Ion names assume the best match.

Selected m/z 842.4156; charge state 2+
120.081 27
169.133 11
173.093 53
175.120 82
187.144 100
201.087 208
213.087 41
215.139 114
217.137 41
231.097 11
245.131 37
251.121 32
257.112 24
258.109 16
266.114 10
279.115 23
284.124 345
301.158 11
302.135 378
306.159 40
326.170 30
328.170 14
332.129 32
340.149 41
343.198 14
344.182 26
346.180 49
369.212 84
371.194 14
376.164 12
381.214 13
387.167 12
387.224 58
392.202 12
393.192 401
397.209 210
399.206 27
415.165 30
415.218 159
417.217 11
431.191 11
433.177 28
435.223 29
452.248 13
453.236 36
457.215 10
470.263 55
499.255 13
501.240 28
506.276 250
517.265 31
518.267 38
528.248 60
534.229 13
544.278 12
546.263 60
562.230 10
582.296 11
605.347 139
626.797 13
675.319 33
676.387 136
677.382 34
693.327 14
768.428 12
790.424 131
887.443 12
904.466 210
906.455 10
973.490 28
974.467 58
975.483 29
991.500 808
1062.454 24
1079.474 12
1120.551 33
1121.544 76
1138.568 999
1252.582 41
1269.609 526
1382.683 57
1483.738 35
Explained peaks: y1 +R = 175.12, y2 +M = 306.16, y3 +S = 393.19, y4 +I = 506.28, y5 +V = 605.35, y6 +A = 676.39, y7 +N = 790.42, y8 +N = 904.47, y9 +S = 991.50, y10 +F = 1138.57, y11 +M = 1269.61, y12 +L = 1382.68, y13 +T = 1483.74, b2 +AE = 201.09, b3 +T = 302.14, b4 +L = 415.22, b5 +M = 546.26, b6 +F = 693.33, b10 = 1079.47, y3-NH3 = 376.16, y8-NH3 = 887.44, y9-H2O = 973.49, y9-NH3 = 974.47, y10-H2O = 1120.55, y10-NH3 = 1121.54, y11-NH3 = 1252.58, y11-NH3^2+ = 626.80, b3-H2O = 284.12, b4-H2O = 397.21, b5-H2O = 528.25, b6-H2O = 675.32, b10-NH3 = 1062.45, a2 = 173.09, a4 = 387.22, a5 = 518.27, internal TL-CO = 187.14, internal ET-H2O = 213.09, internal TL = 215.14, internal LM-CO = 217.14, internal ET = 231.10, internal LM = 245.13, internal MF-CO = 251.12, internal MF = 279.12, internal ETL-H2O = 326.17, internal TLM-H2O = 328.17, internal ETL = 344.18, internal TLM = 346.18, internal LMF = 392.20, Imm-F = 120.08
Call: AETLMFSNNAVISMR
How sure: very high
Modifications: none
Elemental formula: C71H118N20O23S2
Monoisotopic mass: 1682.8120 Da
Explained intensity: 90%
Bonds covered: 13 of 14
Protein: G protein-activated inward rectifier potassium channel 4 (KCNJ5, P48544)
Protein positions: 197-211
Measured neutral mass: 1682.817 Da
Order not shown by the fragments: A1-E2

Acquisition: Sample: Homo sapiens. Proteins were proteolysed with trypsin. Fragmentation | HCD.